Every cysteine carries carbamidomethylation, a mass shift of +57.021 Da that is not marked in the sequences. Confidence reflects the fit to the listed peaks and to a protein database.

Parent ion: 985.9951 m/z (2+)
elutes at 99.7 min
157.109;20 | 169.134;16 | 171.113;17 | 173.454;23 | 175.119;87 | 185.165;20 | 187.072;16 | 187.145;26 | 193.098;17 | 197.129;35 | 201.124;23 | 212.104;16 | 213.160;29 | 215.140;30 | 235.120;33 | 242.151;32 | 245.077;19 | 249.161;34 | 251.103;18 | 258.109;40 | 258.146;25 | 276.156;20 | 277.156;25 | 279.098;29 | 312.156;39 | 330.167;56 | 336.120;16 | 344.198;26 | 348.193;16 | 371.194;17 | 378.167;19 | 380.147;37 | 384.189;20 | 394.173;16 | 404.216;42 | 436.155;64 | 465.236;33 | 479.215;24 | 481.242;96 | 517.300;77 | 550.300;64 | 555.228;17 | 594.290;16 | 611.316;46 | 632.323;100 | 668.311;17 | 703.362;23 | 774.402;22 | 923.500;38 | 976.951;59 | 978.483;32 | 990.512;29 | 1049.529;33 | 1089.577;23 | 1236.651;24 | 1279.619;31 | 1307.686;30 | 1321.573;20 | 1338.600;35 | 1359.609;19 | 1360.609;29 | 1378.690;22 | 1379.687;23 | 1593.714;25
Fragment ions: {"276.156": "y2 +EK", "517.300": "y4 +QI", "990.512": "y9", "1089.577": "y10 +V", "1236.651": "y11 +F", "1307.686": "y12 +A", "336.120": "b3 +GYD", "258.146": "y2-H2O", "193.098": "a2"}
ID: GYDSAGIAFVTDSGIQIEK [0.90]
Error: +6.3 ppm | Bond coverage: 7 of 18 | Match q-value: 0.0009 | Protein match: Glutamine--fructose-6-phosphate aminotransferase [isomerizing] (glmS, Q8RG65) | Taxon: Fusobacterium nucleatum | Observed mass: 1969.976 Da
Another precursor seems to contribute: RPIEDYTSFNDFFYR (2+, m/z 985.46): y1 175.119, b5 611.316, y4 632.323, b11 1338.600, y10 1359.609

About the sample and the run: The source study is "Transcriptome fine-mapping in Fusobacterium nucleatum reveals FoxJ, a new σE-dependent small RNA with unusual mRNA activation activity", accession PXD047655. The sample was sourced from Fusobacterium nucleatum subsp. nucleatum ATCC 23726. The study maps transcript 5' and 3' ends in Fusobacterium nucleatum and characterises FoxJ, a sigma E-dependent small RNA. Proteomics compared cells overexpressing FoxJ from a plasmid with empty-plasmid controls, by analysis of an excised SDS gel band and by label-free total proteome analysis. Protein cleavage by trypsin. Note that the data were acquired on Orbitrap Fusion with HCD fragmentation.